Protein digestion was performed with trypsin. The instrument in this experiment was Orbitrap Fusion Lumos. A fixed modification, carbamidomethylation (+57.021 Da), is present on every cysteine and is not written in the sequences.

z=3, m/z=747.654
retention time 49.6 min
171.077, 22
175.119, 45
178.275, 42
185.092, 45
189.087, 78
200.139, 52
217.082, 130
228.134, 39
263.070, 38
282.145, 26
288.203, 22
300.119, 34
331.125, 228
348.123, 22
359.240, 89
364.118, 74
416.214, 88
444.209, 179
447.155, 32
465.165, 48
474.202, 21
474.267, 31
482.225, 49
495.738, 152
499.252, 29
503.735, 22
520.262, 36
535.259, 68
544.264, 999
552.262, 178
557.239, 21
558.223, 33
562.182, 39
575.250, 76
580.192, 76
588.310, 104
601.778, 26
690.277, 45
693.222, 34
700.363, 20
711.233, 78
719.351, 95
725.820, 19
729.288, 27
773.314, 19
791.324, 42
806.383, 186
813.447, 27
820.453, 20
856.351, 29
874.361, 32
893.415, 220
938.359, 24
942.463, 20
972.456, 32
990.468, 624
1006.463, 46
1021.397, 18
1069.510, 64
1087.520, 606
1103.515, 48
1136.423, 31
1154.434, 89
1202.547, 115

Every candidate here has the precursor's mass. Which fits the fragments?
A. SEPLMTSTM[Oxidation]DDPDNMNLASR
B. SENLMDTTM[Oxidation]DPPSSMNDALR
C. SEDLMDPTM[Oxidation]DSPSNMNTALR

SENLMDTTM[Oxidation]DPPSSMNDALR, listed as B. Matching b and y ions: 2 for A, 22 for B and 4 for C.

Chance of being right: 99%
Assignments: 175.119 (y1), 185.092 (int PS), 189.087 (a2), 200.139 (int NL-CO), 217.082 (b2), 228.134 (int NL), 263.070 (int M[Oxidation]D), 282.145 (int PPS), 288.203 (y2), 331.125 (b3), 348.123 (int MDT), 359.240 (y3), 364.118 (int TM[Oxidation]D), 416.214 (a4), 444.209 (b4), 465.165 (int DTTM[Oxidation]), 474.202 (int NLMD), 474.267 (y4), 495.738 (y9 2+), 535.259 (y10-H2O 2+), 544.264 (y10 2+), 557.239 (b5-H2O), 558.223 (b5-NH3), 575.250 (b5), 588.310 (y5), 601.778 (y11 2+), 690.277 (b6), 719.351 (y6), 725.820 (y13 2+), 773.314 (b7-H2O), 791.324 (b7), 806.383 (y7), 874.361 (b8-H2O), 893.415 (y8), 972.456 (y9-H2O), 990.468 (y9), 1021.397 (b9-H2O), 1069.510 (y10-H2O), 1087.520 (y10), 1136.423 (b10-H2O), 1154.434 (b10), 1202.547 (y11)